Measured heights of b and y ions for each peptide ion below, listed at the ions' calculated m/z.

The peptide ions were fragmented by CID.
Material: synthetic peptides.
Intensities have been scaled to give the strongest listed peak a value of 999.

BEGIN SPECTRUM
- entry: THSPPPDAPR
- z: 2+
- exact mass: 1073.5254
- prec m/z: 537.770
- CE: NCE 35
Peak m/z & rel. int. & label \\
175.12 & 10 & y1 \\
239.11 & 390 & b2 \\
278.15 & 70 & y5^2 \\
309.16 & 50 & b6^2 \\
326.15 & 420 & b3 \\
343.21 & 170 & y3 \\
375.20 & 90 & y7^2 \\
418.72 & 30 & y8^2 \\
423.20 & 20 & b4 \\
458.24 & 30 & y4 \\
487.25 & 30 & y9^2 \\
520.25 & 250 & b5 \\
555.29 & 50 & y5 \\
652.34 & 60 & y6 \\
732.33 & 90 & b7 \\
749.39 & 999 & y7 \\
836.43 & 549 & y8 \\
END SPECTRUM

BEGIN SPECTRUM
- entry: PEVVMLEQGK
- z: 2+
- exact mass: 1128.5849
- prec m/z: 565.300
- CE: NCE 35
Peak m/z & rel. int. & label \\
204.13 & 10 & y2 \\
227.10 & 330 & b2 \\
326.17 & 300 & b3 \\
332.19 & 70 & y3 \\
402.72 & 20 & y7^2 \\
425.24 & 160 & b4 \\
452.25 & 60 & y8^2 \\
461.24 & 190 & y4 \\
516.77 & 20 & y9^2 \\
556.28 & 999 & b5 \\
574.32 & 180 & y5 \\
669.36 & 100 & b6 \\
705.36 & 470 & y6 \\
798.41 & 80 & b7 \\
804.43 & 529 & y7 \\
903.50 & 619 & y8 \\
926.47 & 30 & b8 \\
983.49 & 50 & b9 \\
1032.54 & 100 & y9 \\
END SPECTRUM

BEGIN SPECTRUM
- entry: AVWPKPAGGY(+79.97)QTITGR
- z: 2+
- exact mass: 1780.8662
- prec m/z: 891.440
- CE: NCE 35
Peak m/z & rel. int. & label \\
333.19 & 60 & y3 \\
446.27 & 20 & y4 \\
454.24 & 20 & b4 \\
547.32 & 30 & y5 \\
552.25 & 20 & y10^2 \\
582.34 & 20 & b5 \\
600.77 & 230 & y11^2 \\
664.82 & 180 & y12^2 \\
675.38 & 20 & y6 \\
679.39 & 20 & b6 \\
713.35 & 999 & y13^2 \\
725.35 & 10 & b13^2 \\
750.43 & 10 & b7 \\
775.87 & 10 & b14^2 \\
806.39 & 909 & y14^2 \\
807.45 & 80 & b8 \\
855.92 & 40 & y15^2 \\
864.47 & 30 & b9 \\
918.41 & 20 & y7 \\
975.43 & 30 & y8 \\
1032.45 & 160 & y9 \\
1103.49 & 80 & y10 \\
1200.54 & 819 & y11 \\
1235.56 & 10 & b11 \\
1328.64 & 50 & y12 \\
1425.69 & 120 & y13 \\
1449.69 & 40 & b13 \\
END SPECTRUM

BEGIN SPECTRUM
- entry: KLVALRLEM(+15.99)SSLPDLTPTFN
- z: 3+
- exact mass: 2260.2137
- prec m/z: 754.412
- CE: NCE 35
Peak m/z & rel. int. & label \\
280.13 & 30 & y2 \\
478.23 & 250 & y4 \\
579.28 & 70 & y5 \\
622.86 & 30 & b11^2 \\
679.40 & 110 & b12^2 \\
681.48 & 10 & b6 \\
692.36 & 10 & y6 \\
727.92 & 20 & b13^2 \\
785.44 & 30 & b14^2 \\
841.98 & 210 & b15^2 \\
892.50 & 999 & b16^2 \\
904.44 & 80 & y8 \\
923.60 & 20 & b8 \\
925.47 & 30 & y16^2 \\
960.99 & 10 & y17^2 \\
991.55 & 140 & b18^2 \\
1010.52 & 20 & y18^2 \\
1017.53 & 10 & y9 \\
1065.09 & 290 & b19^2 \\
END SPECTRUM

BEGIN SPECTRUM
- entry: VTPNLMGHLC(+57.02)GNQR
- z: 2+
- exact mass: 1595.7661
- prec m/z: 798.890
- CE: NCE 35
Peak m/z & rel. int. & label \\
474.24 & 30 & y4 \\
525.30 & 20 & b5 \\
593.28 & 30 & y10^2 \\
634.27 & 80 & y5 \\
650.31 & 30 & y11^2 \\
656.34 & 30 & b6 \\
698.83 & 999 & y12^2 \\
713.37 & 10 & b7 \\
747.36 & 70 & y6 \\
749.36 & 70 & y13^2 \\
850.42 & 20 & b8 \\
884.42 & 60 & y7 \\
941.44 & 150 & y8 \\
963.51 & 40 & b9 \\
1072.48 & 100 & y9 \\
1123.54 & 20 & b10 \\
1185.56 & 20 & y10 \\
1396.66 & 20 & y12 \\
END SPECTRUM

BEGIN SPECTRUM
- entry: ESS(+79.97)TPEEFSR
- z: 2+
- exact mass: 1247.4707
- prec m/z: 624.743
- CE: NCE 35
Peak m/z & rel. int. & label \\
262.15 & 140 & y2 \\
382.68 & 270 & y6^2 \\
384.08 & 10 & b3 \\
409.22 & 300 & y3 \\
433.21 & 60 & y7^2 \\
485.13 & 70 & b4 \\
538.26 & 200 & y4 \\
560.22 & 20 & y9^2 \\
667.30 & 40 & y5 \\
764.36 & 999 & y6 \\
840.27 & 20 & b7 \\
865.41 & 30 & y7 \\
END SPECTRUM

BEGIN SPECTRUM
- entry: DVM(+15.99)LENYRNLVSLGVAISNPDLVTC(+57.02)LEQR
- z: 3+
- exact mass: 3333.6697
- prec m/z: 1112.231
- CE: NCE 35
Peak m/z & rel. int. & label \\
403.69 & 10 & y6^2 \\
432.22 & 50 & y3 \\
453.23 & 10 & y7^2 \\
519.24 & 20 & b8^2 \\
545.30 & 50 & y4 \\
567.28 & 20 & y9^2 \\
576.26 & 30 & b9^2 \\
604.26 & 30 & b5 \\
615.81 & 50 & y10^2 \\
632.80 & 30 & b10^2 \\
672.83 & 30 & y11^2 \\
682.34 & 30 & b11^2 \\
705.33 & 110 & y5 \\
716.35 & 70 & y12^2 \\
718.31 & 60 & b6 \\
725.85 & 60 & b12^2 \\
782.40 & 50 & b13^2 \\
806.38 & 490 & y6 \\
808.41 & 130 & y14^2 \\
810.91 & 170 & b14^2 \\
860.44 & 280 & b15^2 \\
881.37 & 50 & b7 \\
886.45 & 140 & y16^2 \\
895.96 & 669 & b16^2 \\
905.45 & 190 & y7 \\
943.00 & 80 & y17^2 \\
952.50 & 579 & b17^2 \\
986.51 & 210 & y18^2 \\
996.02 & 210 & b18^2 \\
1018.53 & 150 & y8 \\
1036.05 & 90 & y19^2 \\
1037.47 & 160 & b8 \\
1053.04 & 170 & b19^2 \\
1092.59 & 120 & y20^2 \\
1101.56 & 130 & b20^2 \\
1133.56 & 60 & y9 \\
1149.61 & 40 & y21^2 \\
1151.52 & 150 & b9 \\
1215.62 & 140 & b22^2 \\
1227.66 & 50 & y22^2 \\
1230.61 & 999 & y10 \\
1264.60 & 200 & b10 \\
1309.19 & 60 & y23^2 \\
1315.68 & 90 & b24^2 \\
1344.66 & 400 & y11 \\
1363.67 & 290 & b11 \\
1366.21 & 40 & y24^2 \\
1395.69 & 80 & b25^2 \\
1430.73 & 30 & y25^2 \\
1431.69 & 460 & y12 \\
1450.70 & 90 & b12 \\
1516.76 & 90 & b27^2 \\
1544.77 & 100 & y13 \\
1560.79 & 20 & y27^2 \\
1563.78 & 210 & b13 \\
1580.79 & 40 & b28^2 \\
1610.33 & 30 & y28^2 \\
1615.81 & 60 & y14 \\
1719.87 & 60 & b15 \\
1771.90 & 20 & y16 \\
1790.91 & 20 & b16 \\
1903.99 & 40 & b17 \\
1991.03 & 10 & b18 \\
END SPECTRUM